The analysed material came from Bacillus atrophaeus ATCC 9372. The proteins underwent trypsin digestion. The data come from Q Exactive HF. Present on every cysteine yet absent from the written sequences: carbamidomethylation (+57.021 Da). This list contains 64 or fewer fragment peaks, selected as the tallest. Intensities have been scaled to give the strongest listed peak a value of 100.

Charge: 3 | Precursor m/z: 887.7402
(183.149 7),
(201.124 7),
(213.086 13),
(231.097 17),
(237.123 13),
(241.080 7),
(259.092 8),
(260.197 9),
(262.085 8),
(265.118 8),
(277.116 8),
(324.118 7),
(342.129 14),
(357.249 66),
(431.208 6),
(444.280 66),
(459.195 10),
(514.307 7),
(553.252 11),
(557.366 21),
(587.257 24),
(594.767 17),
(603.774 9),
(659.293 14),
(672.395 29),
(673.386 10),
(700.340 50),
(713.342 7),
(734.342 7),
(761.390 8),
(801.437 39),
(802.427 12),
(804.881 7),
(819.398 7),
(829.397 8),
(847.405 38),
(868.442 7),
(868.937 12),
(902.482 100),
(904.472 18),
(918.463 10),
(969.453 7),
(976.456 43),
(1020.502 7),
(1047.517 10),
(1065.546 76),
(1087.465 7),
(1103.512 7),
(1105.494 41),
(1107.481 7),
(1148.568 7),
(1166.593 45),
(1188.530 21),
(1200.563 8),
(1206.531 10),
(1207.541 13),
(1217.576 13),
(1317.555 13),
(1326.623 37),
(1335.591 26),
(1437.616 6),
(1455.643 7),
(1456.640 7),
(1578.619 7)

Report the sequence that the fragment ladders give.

The precursor's neutral mass is 2660.199 Da, given m/z 887.7402 and charge 3+.

y ladder as read from the C-terminus, with water plus a proton (19.018) as the base:
y2 260.197: +241.179 = maybe K + L/I; order not shown
y3 357.249: +97.052 = P
y4 444.280: +87.031 = S
y5 557.366: +113.086 = L/I
y6 672.395: +115.029 = D
y7 801.437: +129.042 = E
y8 902.482: +101.045 = T
y9 1065.546: +163.064 = Y
y10 1166.593: +101.047 = T
y11 1326.623: +160.030 = C(+57.02)
Step from the final y ion to the whole peptide (MH+): 1334.58 = a gap, not read here

With a proton (1.007) as the starting point, the b ladder from the N-terminus reads:
b ion 459.195: +458.188 = a gap, not read here
b ion 587.257: +128.062 = Q
b ion 700.340: +113.083 = L/I
b ion 847.405: +147.065 = F
b ion 976.456: +129.051 = E
b ion 1105.494: +129.038 = E
b ion 1206.531: +101.037 = T
b ion 1335.591: +129.060 = E

These steps get as far as <gap 458.188>QLFEETECTYTEDLSP<gap 241.179>, leaving the gaps open. L = Leu or Ile.

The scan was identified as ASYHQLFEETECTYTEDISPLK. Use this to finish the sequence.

458.188 Da is ASYH, whose residues add up to 458.191.
241.179 Da is LK, whose residues add up to 241.179.
Its calculated mass is 2660.195 Da, and the precursor gives 2660.199.

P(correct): 99%
Marked peaks: 201.124 -> int. IS | 213.086 -> int. ET-H2O | 231.097 -> int. ET | 237.123 -> int. TY-CO | 241.080 -> int. EE-H2O | 259.092 -> int. EE | 260.197 -> y2 | 262.085 -> int. CT | 265.118 -> int. TY | 277.116 -> int. FE | 357.249 -> y3 | 444.280 -> y4 | 459.195 -> b4 | 553.252 -> b9++ | 557.366 -> y5 | 587.257 -> b5 | 594.767 -> b10-H2O++ | 603.774 -> b10++ | 659.293 -> b11-H2O++ | 672.395 -> y6 | 700.340 -> b6 | 801.437 -> y7 | 829.397 -> b7-H2O | 847.405 -> b7 | 902.482 -> y8 | 976.456 -> b8 | 1065.546 -> y9 | 1105.494 -> b9 | 1166.593 -> y10 | 1188.530 -> b10-H2O | 1206.531 -> b10 | 1207.541 -> b10 isotope | 1326.623 -> y11 | 1335.591 -> b11